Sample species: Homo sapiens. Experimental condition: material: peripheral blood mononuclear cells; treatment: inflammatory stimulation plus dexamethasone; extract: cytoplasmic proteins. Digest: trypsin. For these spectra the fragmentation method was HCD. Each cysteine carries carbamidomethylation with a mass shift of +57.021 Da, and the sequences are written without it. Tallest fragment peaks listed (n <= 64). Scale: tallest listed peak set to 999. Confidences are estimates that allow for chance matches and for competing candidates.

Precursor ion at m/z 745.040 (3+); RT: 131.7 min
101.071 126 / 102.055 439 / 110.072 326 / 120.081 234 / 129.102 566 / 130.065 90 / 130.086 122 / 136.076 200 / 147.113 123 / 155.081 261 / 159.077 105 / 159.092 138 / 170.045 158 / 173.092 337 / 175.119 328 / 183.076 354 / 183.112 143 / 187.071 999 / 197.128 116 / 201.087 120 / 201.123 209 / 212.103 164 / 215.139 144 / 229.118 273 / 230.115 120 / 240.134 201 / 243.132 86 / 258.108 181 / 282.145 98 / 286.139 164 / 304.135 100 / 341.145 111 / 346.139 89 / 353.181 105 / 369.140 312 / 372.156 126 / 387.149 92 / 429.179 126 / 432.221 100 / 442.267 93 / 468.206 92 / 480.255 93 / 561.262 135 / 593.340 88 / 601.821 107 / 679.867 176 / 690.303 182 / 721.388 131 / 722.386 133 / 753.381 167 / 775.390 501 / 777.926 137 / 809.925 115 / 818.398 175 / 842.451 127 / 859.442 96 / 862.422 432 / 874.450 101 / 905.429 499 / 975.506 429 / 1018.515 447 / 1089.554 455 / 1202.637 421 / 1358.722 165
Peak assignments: 187.071 -> int. GE; 905.429 -> y(7); 1089.554 -> y(9); 1018.515 -> y(8); 102.055 -> a(1); 1202.637 -> y(10); 183.076 -> b(2)-H2O; 173.092 -> a(2); 175.119 -> y(1); 369.140 -> b(4)-H2O; 229.118 -> int. EV; 201.123 -> int. LS; 690.303 -> y(5); 258.108 -> b(3); 679.867 -> y(12)++; 818.398 -> y(6); 753.381 -> y(13)++; 1358.722 -> y(12); 286.139 -> int. GEV; 215.139 -> int. EL-CO; 183.112 -> int. LS-H2O; 777.926 -> y(14)-CH4SO++; 561.262 -> y(4); 721.388 -> y(13)-CH4SO++; 842.451 -> y(15)-CH4SO++; 101.071 -> imm(Q); 201.087 -> b(2); 230.115 -> a(3); 809.925 -> y(14)++; 601.821 -> y(10)++; 159.077 -> int. GE-CO; 874.450 -> y(15)++; 432.221 -> y(3); 387.149 -> b(4); 468.206 -> b(5)-H2O; 243.132 -> int. EL
ID: EAGEVELM(ox)GVLALSKEEQER
Confidence: 0.99
Competing matches: none close
Chemical formula: C93H157N25O36S | Calculated mass: 2232.0944 Da | Bond coverage: 16 of 19 | Taxon: Homo sapiens | Observed mass: 2232.098 Da